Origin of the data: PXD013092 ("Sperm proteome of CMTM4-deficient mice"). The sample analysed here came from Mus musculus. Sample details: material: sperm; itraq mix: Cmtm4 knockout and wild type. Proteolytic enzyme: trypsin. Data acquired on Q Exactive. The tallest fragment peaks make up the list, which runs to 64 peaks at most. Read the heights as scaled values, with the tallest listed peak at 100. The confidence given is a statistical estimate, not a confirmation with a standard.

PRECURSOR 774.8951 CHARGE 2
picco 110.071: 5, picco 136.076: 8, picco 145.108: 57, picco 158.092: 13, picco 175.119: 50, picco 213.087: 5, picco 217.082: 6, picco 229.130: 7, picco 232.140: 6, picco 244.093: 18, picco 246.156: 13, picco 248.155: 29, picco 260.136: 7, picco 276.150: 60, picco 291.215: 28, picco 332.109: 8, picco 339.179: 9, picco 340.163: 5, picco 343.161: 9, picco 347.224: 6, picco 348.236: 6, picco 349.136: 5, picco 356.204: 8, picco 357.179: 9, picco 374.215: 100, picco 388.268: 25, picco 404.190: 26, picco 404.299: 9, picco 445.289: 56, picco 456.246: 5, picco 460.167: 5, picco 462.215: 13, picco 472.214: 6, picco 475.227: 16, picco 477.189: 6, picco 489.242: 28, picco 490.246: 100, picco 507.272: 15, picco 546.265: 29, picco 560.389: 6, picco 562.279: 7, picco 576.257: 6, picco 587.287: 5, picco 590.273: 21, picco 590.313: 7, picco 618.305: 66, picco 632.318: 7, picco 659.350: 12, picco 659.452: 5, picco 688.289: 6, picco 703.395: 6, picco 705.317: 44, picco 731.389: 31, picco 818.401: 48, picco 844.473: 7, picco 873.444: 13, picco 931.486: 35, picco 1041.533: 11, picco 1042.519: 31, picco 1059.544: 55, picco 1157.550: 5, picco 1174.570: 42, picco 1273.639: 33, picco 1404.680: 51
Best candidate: (itraq4)-MVDQLISEDQAR, probability 0.99
Mods: an iTRAQ 4-plex tag on the N-terminus | Molecular formula: C61[13C]3H109N18[15N]O23S | Error: +1.4 ppm | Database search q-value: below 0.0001 | Taxon: Mus musculus | Neutral mass: 1547.776 Da
Fragment matches:
picco 110.071: 5 "n/a", picco 136.076: 8 "n/a", picco 145.108: 57 "cleaved tag", picco 158.092: 13 "y(1)-NH3", picco 175.119: 50 "y(1)", picco 213.087: 5 "n/a", picco 217.082: 6 "int(SE)", picco 229.130: 7 "y(2)-NH3", picco 232.140: 6 "n/a", picco 244.093: 18 "int(DQ)", picco 246.156: 13 "y(2)", picco 248.155: 29 "a(1)", picco 260.136: 7 "n/a", picco 276.150: 60 "b(1)", picco 291.215: 28 "n/a", picco 332.109: 8 "int(SED)", picco 339.179: 9 "n/a", picco 340.163: 5 "n/a", picco 343.161: 9 "int(VDQ)", picco 347.224: 6 "a(2)", picco 348.236: 6 "n/a", picco 349.136: 5 "n/a", picco 356.204: 8 "y(3)-H2O", picco 357.179: 9 "int(DQL)", picco 374.215: 100 "y(3)", picco 388.268: 25 "n/a", picco 404.190: 26 "n/a", picco 404.299: 9 "n/a", picco 445.289: 56 "n/a", picco 456.246: 5 "int(VDQL)", picco 460.167: 5 "int(SEDQ)", picco 462.215: 13 "n/a", picco 472.214: 6 "y(4)-NH3", picco 475.227: 16 "n/a", picco 477.189: 6 "n/a", picco 489.242: 28 "y(4)", picco 490.246: 100 "b(3)", picco 507.272: 15 "n/a", picco 546.265: 29 "n/a", picco 560.389: 6 "n/a", picco 562.279: 7 "n/a", picco 576.257: 6 "n/a", picco 587.287: 5 "n/a", picco 590.273: 21 "n/a", picco 590.313: 7 "a(4)", picco 618.305: 66 "b(4)", picco 632.318: 7 "n/a", picco 659.350: 12 "n/a", picco 659.452: 5 "n/a", picco 688.289: 6 "y(6)-NH3", picco 703.395: 6 "a(5)", picco 705.317: 44 "y(6)", picco 731.389: 31 "b(5)", picco 818.401: 48 "y(7)", picco 844.473: 7 "b(6)", picco 873.444: 13 "n/a", picco 931.486: 35 "n/a", picco 1041.533: 11 "y(9)-H2O", picco 1042.519: 31 "n/a", picco 1059.544: 55 "y(9)", picco 1157.550: 5 "n/a", picco 1174.570: 42 "y(10)", picco 1273.639: 33 "y(11)", picco 1404.680: 51 "n/a"